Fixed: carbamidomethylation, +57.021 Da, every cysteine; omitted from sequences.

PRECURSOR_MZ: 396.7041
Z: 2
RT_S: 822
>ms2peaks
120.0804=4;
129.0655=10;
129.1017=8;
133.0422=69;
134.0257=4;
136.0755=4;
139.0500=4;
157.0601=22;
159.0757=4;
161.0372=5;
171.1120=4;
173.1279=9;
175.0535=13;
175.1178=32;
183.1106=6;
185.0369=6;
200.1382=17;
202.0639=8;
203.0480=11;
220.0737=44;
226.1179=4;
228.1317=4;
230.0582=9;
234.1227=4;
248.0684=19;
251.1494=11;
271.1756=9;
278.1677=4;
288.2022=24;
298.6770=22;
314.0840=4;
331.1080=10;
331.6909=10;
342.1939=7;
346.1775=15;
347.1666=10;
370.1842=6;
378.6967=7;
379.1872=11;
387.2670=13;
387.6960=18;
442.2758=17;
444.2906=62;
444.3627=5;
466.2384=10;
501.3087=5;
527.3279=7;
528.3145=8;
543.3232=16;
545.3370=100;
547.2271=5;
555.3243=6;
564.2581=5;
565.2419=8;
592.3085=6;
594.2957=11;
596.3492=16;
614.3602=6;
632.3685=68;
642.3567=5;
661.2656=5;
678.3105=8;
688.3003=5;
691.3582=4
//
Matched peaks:
m/z 175.1178: y(1) +R
m/z 288.2022: y(2) +L
m/z 387.2670: y(3) +V
m/z 444.2906: y(4) +G
m/z 545.3370: y(5) +T
m/z 632.3685: y(6) +S
m/z 248.0684: b(2) +CS
m/z 271.1756: y(2)-NH3
m/z 527.3279: y(5)-H2O
m/z 528.3145: y(5)-NH3
m/z 614.3602: y(6)-H2O
m/z 230.0582: b(2)-H2O
m/z 331.1080: b(3)-H2O
m/z 133.0422: a(1)
m/z 220.0737: a(2)
m/z 387.6960: parent-H2O²⁺
m/z 159.0757: int(TG)
Proposed sequence: CSTGVLR
Certainty: confident, 99%
Chemical formula: C31H57N11O11S | Monoisotopic mass: 791.3960 Da | Intensity explained: 56% | Backbone bonds with an ion: 6 of 6 | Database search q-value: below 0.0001 | Protein match: DNA polymerase (pola-1, C7IVS4) | Location: 1340-1346 | Organism: Caenorhabditis elegans | Neutral mass: 791.394 Da

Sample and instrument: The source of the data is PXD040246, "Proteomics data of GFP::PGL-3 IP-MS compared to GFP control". Species: Caenorhabditis elegans. The protease used was trypsin. Tandem mass spectra were obtained on Orbitrap Exploris 480 by means of HCD fragmentation.